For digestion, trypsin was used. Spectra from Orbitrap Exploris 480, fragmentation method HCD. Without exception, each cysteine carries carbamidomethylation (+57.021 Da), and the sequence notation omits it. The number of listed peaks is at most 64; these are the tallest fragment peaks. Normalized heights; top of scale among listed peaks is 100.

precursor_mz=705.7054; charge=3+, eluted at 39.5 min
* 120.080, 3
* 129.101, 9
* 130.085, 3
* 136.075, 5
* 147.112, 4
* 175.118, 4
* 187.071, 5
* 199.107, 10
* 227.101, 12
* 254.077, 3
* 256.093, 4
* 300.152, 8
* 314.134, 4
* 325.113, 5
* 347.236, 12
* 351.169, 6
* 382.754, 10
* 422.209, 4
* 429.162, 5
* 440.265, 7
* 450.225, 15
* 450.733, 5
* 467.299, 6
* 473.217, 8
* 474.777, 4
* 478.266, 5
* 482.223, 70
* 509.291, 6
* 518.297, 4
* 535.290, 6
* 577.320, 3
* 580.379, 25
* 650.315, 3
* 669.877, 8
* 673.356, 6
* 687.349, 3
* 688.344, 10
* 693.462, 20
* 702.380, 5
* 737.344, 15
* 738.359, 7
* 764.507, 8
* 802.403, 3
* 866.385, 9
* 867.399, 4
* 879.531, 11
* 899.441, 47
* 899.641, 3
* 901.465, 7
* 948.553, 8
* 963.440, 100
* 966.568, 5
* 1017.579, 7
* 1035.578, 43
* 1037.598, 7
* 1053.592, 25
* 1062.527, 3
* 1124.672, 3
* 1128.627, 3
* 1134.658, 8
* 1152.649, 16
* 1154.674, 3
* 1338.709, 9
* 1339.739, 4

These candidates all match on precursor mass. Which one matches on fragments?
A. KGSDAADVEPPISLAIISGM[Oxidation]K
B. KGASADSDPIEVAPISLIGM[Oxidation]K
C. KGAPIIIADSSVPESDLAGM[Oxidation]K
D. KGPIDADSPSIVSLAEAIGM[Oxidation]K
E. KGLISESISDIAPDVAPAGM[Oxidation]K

Candidate C, KGAPIIIADSSVPESDLAGM[Oxidation]K. b and y ion matches: 2 for A, 2 for B, 21 for C, 3 for D and 3 for E.

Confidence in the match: confident
Annotated peaks: 120.080 (b3-H2O 2+); 129.101 (y1-H2O); 130.085 (y1-NH3); 147.112 (y1); 187.071 (int. AD); 199.107 (int. PE-CO); 227.101 (int. PE); 300.152 (int. IAD); 314.134 (int. PES); 347.236 (b7 2+); 351.169 (y3); 382.754 (b8 2+); 422.209 (y4); 429.162 (int. PESD); 440.265 (b9 2+); 450.225 (y9-CH4SO 2+); 467.299 (b5); 473.217 (y9-H2O 2+); 474.777 (b10-H2O 2+); 482.223 (y9 2+); 518.297 (b11-H2O 2+); 535.290 (y5); 580.379 (b6); 650.315 (y6); 693.462 (b7); 737.344 (y7); 764.507 (b8); 866.385 (y8); 879.531 (b9); 899.441 (y9-CH4SO); 948.553 (b10-H2O); 963.440 (y9); 966.568 (b10); 1035.578 (b11-H2O); 1053.592 (b11); 1062.527 (y10); 1134.658 (b12-H2O); 1152.649 (b12)